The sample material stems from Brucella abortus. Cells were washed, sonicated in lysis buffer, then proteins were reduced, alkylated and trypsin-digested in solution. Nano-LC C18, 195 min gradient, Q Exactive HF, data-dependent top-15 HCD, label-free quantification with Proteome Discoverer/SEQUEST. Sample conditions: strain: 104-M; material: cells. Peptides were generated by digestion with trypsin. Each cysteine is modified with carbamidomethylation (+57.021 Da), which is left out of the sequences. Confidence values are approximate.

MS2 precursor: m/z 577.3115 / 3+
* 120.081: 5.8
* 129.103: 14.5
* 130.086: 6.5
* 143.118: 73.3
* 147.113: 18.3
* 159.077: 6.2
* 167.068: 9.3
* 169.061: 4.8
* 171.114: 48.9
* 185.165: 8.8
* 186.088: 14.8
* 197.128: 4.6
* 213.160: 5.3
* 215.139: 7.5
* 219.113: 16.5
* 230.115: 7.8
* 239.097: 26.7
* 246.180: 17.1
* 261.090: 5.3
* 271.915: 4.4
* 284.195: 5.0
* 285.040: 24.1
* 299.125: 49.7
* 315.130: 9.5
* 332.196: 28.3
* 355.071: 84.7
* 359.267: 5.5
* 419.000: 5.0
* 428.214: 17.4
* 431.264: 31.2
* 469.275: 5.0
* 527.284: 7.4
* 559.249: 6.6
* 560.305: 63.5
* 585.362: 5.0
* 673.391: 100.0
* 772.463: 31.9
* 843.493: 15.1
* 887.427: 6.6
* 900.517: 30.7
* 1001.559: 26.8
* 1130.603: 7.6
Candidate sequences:
#1 AVIGQMETGAVLENAVK: 99%
Elemental formula: C74H128N20O25S
Calculated mass: 1728.9080 Da
Precursor mass error: +2.7 ppm
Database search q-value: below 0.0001
Observed mass: 1728.913 Da
Order not fixed by the main ion series: A1-V2, G4-Q5, N14-A15
Annotation: y1 +K = 147.113; y2 +V = 246.180; y4 +NA = 431.264; y5 +E = 560.305; y6 +L = 673.391; y7 +V = 772.463; y8 +A = 843.493; y9 +G = 900.517; y10 +T = 1001.559; y11 +E = 1130.603; b2 +AV = 171.114; b3 +I = 284.195; b5 +GQ = 469.275; b9 = 887.427; y1-18 = 129.103; y1-17 = 130.086; a2 = 143.118; internal-TG = 159.077; internal-VI-28 = 185.165; internal-GQ = 186.088; internal-VI = 213.160; internal-TGA = 230.115; internal-ME = 261.090; internal-ENA = 315.130; internal-LENA = 428.214